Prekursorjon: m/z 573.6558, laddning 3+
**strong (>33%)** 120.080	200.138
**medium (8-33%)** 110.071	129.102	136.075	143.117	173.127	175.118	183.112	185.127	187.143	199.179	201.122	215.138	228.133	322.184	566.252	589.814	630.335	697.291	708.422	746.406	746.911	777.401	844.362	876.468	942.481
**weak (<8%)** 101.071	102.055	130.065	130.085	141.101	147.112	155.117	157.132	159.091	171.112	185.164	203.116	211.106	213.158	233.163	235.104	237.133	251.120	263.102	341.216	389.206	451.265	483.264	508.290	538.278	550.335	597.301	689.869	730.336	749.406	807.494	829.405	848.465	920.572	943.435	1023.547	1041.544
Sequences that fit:
  NILSLHVLVDYFGTK, probability 0.99
Formula: C81H127N19O22
Mass error: +3.1 ppm
Precursor neutral mass: 1717.946 Da
Fragment matches:
* 110.071 = imm H
* 120.080 = imm F
* 129.102 = y1-H2O
* 130.085 = y1-NH3
* 136.075 = imm Y
* 147.112 = y1
* 173.127 = int. LS-CO
* 183.112 = int. LS-H2O
* 185.164 = int. VL-CO
* 200.138 = a2
* 201.122 = int. LS
* 211.106 = b2-NH3
* 213.158 = int. VL
* 228.133 = b2
* 237.133 = int. HV
* 341.216 = b3
* 451.265 = int. LSLH
* 589.814 = y10^2
* 597.301 = y5-H2O
* 689.869 = y12^2
* 730.336 = y6
* 746.406 = y13^2
* 746.911 = y13^2 13C
* 829.405 = y7
* 942.481 = y8
* 1023.547 = y9-H2O
* 1041.544 = y9

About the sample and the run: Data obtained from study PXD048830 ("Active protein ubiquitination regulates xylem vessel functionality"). The sample analysed here came from Arabidopsis thaliana. Conditions of this sample: material: seedling; treatment: dexamethasone (DEX); dose: 10 uM; time: 6 h; medium: Murashige and Skoog medium; extract: ubiquitin remnant (K-ε-GG) peptide immunoprecipitation. The enzyme used for digestion was trypsin. The instrument was Q Exactive Plus, and the fragmentation method was HCD.